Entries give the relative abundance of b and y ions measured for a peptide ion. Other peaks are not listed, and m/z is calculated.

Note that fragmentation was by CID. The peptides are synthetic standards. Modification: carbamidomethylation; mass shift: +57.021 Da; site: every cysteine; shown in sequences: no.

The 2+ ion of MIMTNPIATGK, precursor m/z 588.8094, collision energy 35
204.134: 3 y2+; 245.132: 23 b2+
305.182: 7 y3+; 376.219: 16 y4+
466.747: 17 y9++; 477.220: 6 b4+
489.303: 1 y5+; 523.289: 6 y10++
688.316: 1 b6+; 700.399: 17 y7+
801.446: 38 y8+; 872.437: 5 b8+
932.487: 100 y9+; 973.485: 5 b9+
1045.571: 5 y10+

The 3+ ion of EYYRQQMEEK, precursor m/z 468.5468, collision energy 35
147.113: 3 y1+; 268.623: 9 y4++
276.155: 14 y2+; 332.652: 9 y5++
370.672: 31 b5++; 396.681: 14 y6++
405.198: 37 y3+; 474.732: 57 y7++
536.238: 100 y4+; 556.264: 31 y8++
664.297: 14 y5+; 792.356: 14 y6+

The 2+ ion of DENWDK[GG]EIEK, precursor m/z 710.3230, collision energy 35
245.077: 7 b2+; 276.155: 11 y2+
359.120: 19 b3+; 389.239: 16 y3+
438.227: 2 y6++; 451.686: 6 b6++
516.207: 3 b7++; 518.282: 25 y4+
531.267: 11 y7++; 545.199: 16 b4+
572.749: 2 b8++; 588.288: 90 y8++
637.270: 5 b9++; 652.810: 100 y9++
660.226: 18 b5+; 760.420: 48 y5+
875.447: 78 y6+; 902.364: 10 b6+
1031.406: 15 b7+; 1061.526: 34 y7+
1144.491: 12 b8+; 1175.569: 13 y8+
1273.533: 13 b9+

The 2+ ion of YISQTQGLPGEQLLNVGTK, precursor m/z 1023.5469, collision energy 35
305.182: 2 y3+; 404.250: 1 y4+
518.293: 4 y5+; 593.293: 2 b5+
631.377: 3 y6+; 721.352: 2 b6+
744.461: 5 y7+; 778.373: 3 b7+
841.957: 1 y16++; 872.520: 3 y8+
885.473: 5 y17++; 891.457: 14 b8+
1001.563: 2 y9+; 1058.584: 1 y10+
1155.637: 100 y11+; 1174.574: 2 b11+
1268.721: 5 y12+; 1325.742: 15 y13+
1415.717: 2 b13+; 1453.801: 4 y14+
1528.801: 4 b14+; 1554.849: 3 y15+
1642.844: 1 b15+; 1741.912: 4 b16+

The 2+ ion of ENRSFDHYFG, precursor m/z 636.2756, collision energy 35
223.108: 2 y2+; 386.171: 4 y3+
400.194: 1 b3+; 443.694: 32 b7++
487.226: 1 b4+; 514.733: 2 y8++
523.230: 6 y4+; 525.225: 100 b8++
571.754: 15 y9++; 598.760: 41 b9++
749.321: 12 b6+; 872.357: 2 y7+
886.380: 22 b7+; 1049.443: 4 b8+

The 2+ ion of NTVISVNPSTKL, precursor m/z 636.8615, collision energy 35
216.098: 15 b2+; 260.197: 7 y2+
315.166: 30 b3+; 361.245: 3 y3+
428.250: 24 b4+; 448.277: 2 y4+
479.782: 2 y9++; 515.282: 8 b5+
529.316: 8 y10++; 545.329: 39 y5+
571.314: 12 b11++; 579.840: 7 y11++
614.351: 27 b6+; 659.372: 70 y6+
728.394: 17 b7+; 758.441: 21 y7+
825.446: 1 b8+; 845.473: 78 y8+
912.479: 4 b9+; 958.557: 100 y9+
1013.526: 12 b10+; 1057.625: 28 y10+
1141.621: 4 b11+

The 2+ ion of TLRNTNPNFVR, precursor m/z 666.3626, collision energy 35
215.139: 5 b2+; 274.187: 7 y2+
371.240: 17 b3+; 399.217: 5 b7++
421.256: 10 y3+; 424.225: 5 y7++
456.238: 12 b8++; 485.283: 21 b4+
529.773: 67 b9++; 535.299: 7 y4+
559.297: 31 y9++; 579.307: 2 b10++
586.331: 12 b5+; 615.839: 31 y10++
632.352: 100 y5+; 700.374: 76 b6+
746.394: 38 y6+; 797.426: 5 b7+
847.442: 43 y7+; 911.469: 29 b8+
961.485: 93 y8+; 1058.538: 31 b9+
1157.606: 62 b10+

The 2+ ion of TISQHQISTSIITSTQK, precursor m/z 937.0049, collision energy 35
376.219: 6 y3+; 430.230: 1 b4+
463.251: 16 y4+; 533.293: 1 y10++
564.299: 42 y5+; 567.289: 19 b5+
589.835: 4 y11++; 598.817: 2 b11++
653.864: 1 y12++; 655.359: 2 b12++
677.383: 39 y6+; 695.347: 43 b6+
705.883: 8 b13++; 722.394: 44 y13++
749.399: 3 b14++; 786.423: 3 y14++
790.467: 26 y7+; 799.923: 2 b15++
808.431: 50 b7+; 829.939: 81 y15++
863.952: 3 b16++; 877.499: 29 y8+
886.481: 4 y16++; 895.463: 13 b8+
978.547: 24 y9+; 996.511: 7 b9+
1065.579: 100 y10+; 1083.543: 5 b10+
1178.663: 89 y11+; 1196.627: 14 b11+
1306.721: 42 y12+; 1309.711: 31 b12+
1410.759: 10 b13+; 1443.780: 19 y13+
1497.791: 2 b14+; 1598.838: 2 b15+
1658.871: 3 y15+; 1726.897: 1 b16+

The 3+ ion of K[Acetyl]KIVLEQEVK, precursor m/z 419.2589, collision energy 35
147.113: 11 y1+; 246.181: 35 y2+
252.145: 6 y4++; 256.184: 6 b4++
299.208: 100 b2+; 312.726: 51 b5++
316.666: 9 y5++; 373.208: 37 y6++
375.224: 12 y3+; 377.247: 45 b6++
412.292: 12 b3+; 441.276: 9 b7++
479.284: 2 y8++; 503.282: 63 y4+
505.798: 38 b8++; 511.360: 55 b4+
543.332: 5 y9++; 555.332: 15 b9++
624.444: 24 b5+; 632.325: 85 y5+
745.409: 24 y6+; 753.487: 6 b6+
1010.588: 2 b8+

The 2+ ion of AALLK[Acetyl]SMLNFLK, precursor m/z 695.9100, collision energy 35
256.166: 9 b3+; 260.197: 7 y2+
313.697: 1 b6++; 369.250: 11 b4+
407.265: 18 y3+; 426.736: 6 y7++
511.789: 12 y8++; 521.308: 41 y4+
539.355: 42 b5+; 566.315: 1 b10++
568.331: 30 y9++; 624.873: 47 y10++
626.387: 9 b6+; 634.392: 20 y5+
660.391: 2 y11++; 757.428: 9 b7+
765.433: 17 y6+; 852.465: 100 y7+
870.512: 24 b8+; 984.555: 13 b9+
1022.570: 49 y8+; 1131.623: 15 b10+
1135.654: 13 y9+; 1244.707: 27 b11+
1248.738: 2 y10+

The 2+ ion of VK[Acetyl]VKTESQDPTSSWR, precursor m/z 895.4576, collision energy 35
270.181: 5 b2+; 361.198: 1 y2+
369.250: 7 b3+; 448.230: 2 y3+
535.262: 3 y4+; 598.392: 5 b5+
636.310: 1 y5+; 647.289: 1 y11++
671.846: 2 b12++; 711.336: 11 y12++
715.362: 2 b13++; 727.435: 8 b6+
733.363: 100 y6+; 760.871: 11 y13++
814.467: 5 b7+; 845.923: 5 y14++
848.390: 11 y7+; 942.525: 3 b8+
976.448: 6 y8+; 1057.552: 55 b9+
1063.480: 21 y9+; 1192.523: 13 y10+
1255.653: 1 b11+; 1293.571: 30 y11+
1342.685: 1 b12+; 1421.666: 16 y12+
1520.734: 7 y13+

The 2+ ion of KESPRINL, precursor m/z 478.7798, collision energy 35
258.145: 12 b2+; 350.211: 3 y6++
413.233: 34 b7++; 414.732: 28 y7++
442.230: 6 b4+; 612.383: 25 y5+
699.415: 100 y6+; 828.457: 100 y7+

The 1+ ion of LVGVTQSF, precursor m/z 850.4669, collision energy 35
253.118: 1 y2+; 270.181: 4 b3+
369.250: 15 b4+; 381.177: 23 y3+
470.297: 23 b5+; 482.225: 80 y4+
581.293: 60 y5+; 598.356: 98 b6+
638.314: 64 y6+; 685.388: 100 b7+
737.383: 7 y7+

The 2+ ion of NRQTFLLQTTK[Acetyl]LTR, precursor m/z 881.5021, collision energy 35
271.151: 4 b2+; 276.167: 1 y2+
389.251: 2 y3+; 399.210: 2 b3+
500.258: 2 b4+; 501.801: 2 y8++
551.804: 2 b9++; 558.343: 2 y9++
559.356: 2 y4+; 647.326: 6 b5+
660.404: 7 y5+; 682.401: 4 y11++
687.380: 4 b11++; 743.922: 5 b12++
760.410: 8 b6+; 761.452: 10 y6+
794.446: 3 b13++; 824.481: 5 y13++
873.494: 100 b7+; 889.510: 11 y7+
1001.553: 7 b8+; 1002.594: 23 y8+
1102.600: 3 b9+; 1115.678: 16 y9+
1203.648: 5 b10+; 1262.747: 14 y10+
1363.794: 13 y11+; 1373.754: 8 b11+
1486.838: 3 b12+; 1491.853: 12 y12+
1587.885: 8 b13+